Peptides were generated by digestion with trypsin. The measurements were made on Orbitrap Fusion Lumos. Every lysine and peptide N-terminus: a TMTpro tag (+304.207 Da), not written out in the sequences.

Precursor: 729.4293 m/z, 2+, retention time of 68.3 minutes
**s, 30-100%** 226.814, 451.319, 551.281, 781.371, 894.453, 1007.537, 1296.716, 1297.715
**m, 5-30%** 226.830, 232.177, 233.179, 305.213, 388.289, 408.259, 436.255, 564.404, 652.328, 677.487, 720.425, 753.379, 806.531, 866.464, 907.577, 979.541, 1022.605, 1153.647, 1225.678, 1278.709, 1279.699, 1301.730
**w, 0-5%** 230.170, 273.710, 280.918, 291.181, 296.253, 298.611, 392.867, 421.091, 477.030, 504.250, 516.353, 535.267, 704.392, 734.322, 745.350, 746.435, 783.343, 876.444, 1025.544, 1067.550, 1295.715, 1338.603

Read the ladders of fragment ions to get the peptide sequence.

Precursor: m/z 729.4293; charge: 2+; neutral mass: 1456.844 Da.

y series, reading in from the C-terminus, initial value water plus a proton (19.018):
y1 451.319: +432.301 = K(+304.21)
y2 564.404: +113.085 = L/I
y3 677.487: +113.083 = L/I
y4 806.531: +129.044 = E
y5 907.577: +101.046 = T
y6 1022.605: +115.028 = D
Mass difference, last y ion to MH+: 435.25 = M with the terminal +304.21

b-ion ladder, read starting at the N-terminus, from a single proton (1.007):
b1 436.255: +435.248 = M with the terminal +304.21
b2 551.281: +115.026 = D
b3 652.328: +101.047 = T
b4 781.371: +129.043 = E
b5 894.453: +113.082 = L/I
b6 1007.537: +113.084 = L/I
Interval from the last b ion to the full peptide (MH+ less H2O): 432.30 = K(+304.21)

Sequence matched: MDTELLK (theoretical mass 1456.846 Da). The ladders do not distinguish L from I.

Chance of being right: 99%
Peak identities: 305.213 intact tag | 408.259 a1 | 436.255 b1 | 451.319 y1 | 551.281 b2 | 564.404 y2 | 652.328 b3 | 677.487 y3 | 720.425 precursor-H2O^2+ | 753.379 a4 | 781.371 b4 | 806.531 y4 | 866.464 a5 | 876.444 b5-H2O | 894.453 b5 | 907.577 y5 | 979.541 a6 | 1007.537 b6 | 1022.605 y6